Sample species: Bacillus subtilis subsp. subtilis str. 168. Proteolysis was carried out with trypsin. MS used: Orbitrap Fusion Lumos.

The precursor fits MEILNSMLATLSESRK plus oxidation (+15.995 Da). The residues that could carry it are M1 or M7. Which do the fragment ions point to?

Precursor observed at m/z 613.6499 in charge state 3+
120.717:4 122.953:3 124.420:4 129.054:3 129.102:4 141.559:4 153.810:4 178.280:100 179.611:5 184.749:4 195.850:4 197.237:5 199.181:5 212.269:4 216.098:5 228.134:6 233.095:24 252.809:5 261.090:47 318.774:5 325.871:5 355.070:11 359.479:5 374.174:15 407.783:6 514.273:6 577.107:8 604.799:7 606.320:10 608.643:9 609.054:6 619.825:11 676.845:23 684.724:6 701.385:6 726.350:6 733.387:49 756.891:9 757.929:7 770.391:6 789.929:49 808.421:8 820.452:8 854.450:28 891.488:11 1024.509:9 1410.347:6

The modification lies on M7, hence MEILNSM(+15.99)LATLSESRK. On the basis of b2 at 261.090, y13++ at 733.387 and y14++ at 789.929, the site that fits is M7, not M1.

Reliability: near certain, 99%
Marked peaks: 129.102 y1-H2O; 228.134 LN internal; 233.095 a2; 261.090 b2; 374.174 b3; 606.320 y5; 619.825 y11++; 676.845 y12++; 701.385 y13-CH4SO++; 733.387 y13++; 757.929 y14-CH4SO++; 789.929 y14++; 820.452 y7; 854.450 y15++; 891.488 y8